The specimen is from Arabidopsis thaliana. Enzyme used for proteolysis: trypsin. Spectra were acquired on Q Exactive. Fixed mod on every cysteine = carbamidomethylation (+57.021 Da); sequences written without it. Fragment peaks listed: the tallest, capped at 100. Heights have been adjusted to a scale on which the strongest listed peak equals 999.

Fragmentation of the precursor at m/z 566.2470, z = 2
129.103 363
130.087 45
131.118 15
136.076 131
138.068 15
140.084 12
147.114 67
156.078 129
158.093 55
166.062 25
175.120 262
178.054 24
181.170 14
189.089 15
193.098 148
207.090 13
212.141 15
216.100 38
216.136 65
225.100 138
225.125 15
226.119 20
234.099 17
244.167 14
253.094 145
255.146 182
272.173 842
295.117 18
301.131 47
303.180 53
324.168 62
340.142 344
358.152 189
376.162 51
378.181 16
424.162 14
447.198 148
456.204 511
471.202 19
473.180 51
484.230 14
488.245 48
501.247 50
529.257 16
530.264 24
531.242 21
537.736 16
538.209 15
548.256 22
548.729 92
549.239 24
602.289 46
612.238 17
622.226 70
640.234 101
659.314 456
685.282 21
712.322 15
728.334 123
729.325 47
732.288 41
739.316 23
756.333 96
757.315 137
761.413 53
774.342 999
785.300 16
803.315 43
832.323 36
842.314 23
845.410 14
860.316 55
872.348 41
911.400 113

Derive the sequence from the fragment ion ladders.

From precursor m/z 566.2470 and charge 2+, the neutral mass comes to 1130.479 Da.

We read the y series from the C-terminus, starting from water plus a proton (19.018):
y1 175.120: +156.102 = R
y2 272.173: +97.053 = P
y4 488.245: +216.072 = a gap, perhaps D + T, or E + S
y5 602.289: +114.044 = N
y6 659.314: +57.025 = G
y7 774.342: +115.028 = tentatively D
y8 911.400: +137.058 = H
From: last y ion; to: whole peptide (MH+); difference: 220.09 = a gap, perhaps G + Y

b series, read from the N-terminus, beginning at a proton (1.007):
b? 358.152: +357.145 = residues left unassigned
b? 473.180: +115.028 = tentatively D
b? 860.316: +387.136 = residues left unassigned
Interval from the last b ion to the full peptide (MH+ less H2O): 253.16 = a gap, perhaps P + R

Sequence with mass gaps: (220.09 Da)H(115.028 Da)GN(216.072 Da)PR.

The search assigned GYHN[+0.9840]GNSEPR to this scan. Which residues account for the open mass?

- GY: calculated 220.085, observed 220.09
- N[+0.9840]: calculated 115.027, observed 115.028
- SE: calculated 216.075, observed 216.072
Calculated mass 1130.474 Da; observed 1130.479 Da.

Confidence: 0.99
Peak annotations:
y7+ 774.342
y2+ 272.173
y8++ 456.204
y6+ 659.314
b3-H2O+ 340.142
y1+ 175.120
b3+ 358.152
y2-NH3+ 255.146
y8-H2O++ 447.198
a2+ 193.098
int. HN[+0.9840] 253.094
int. HN[+0.9840]-CO 225.100
y7-NH3+ 757.315
Imm-Y 136.076
y8+ 911.400
y7-H2O+ 756.333
b8+ 860.316
y1-NH3+ 158.093
b4+ 473.180
y4+ 488.245
int. YH 301.131
y5+ 602.289
a8+ 832.323
b8-H2O+ 842.314
y9++ 537.736
int. HN[+0.9840]GN 424.162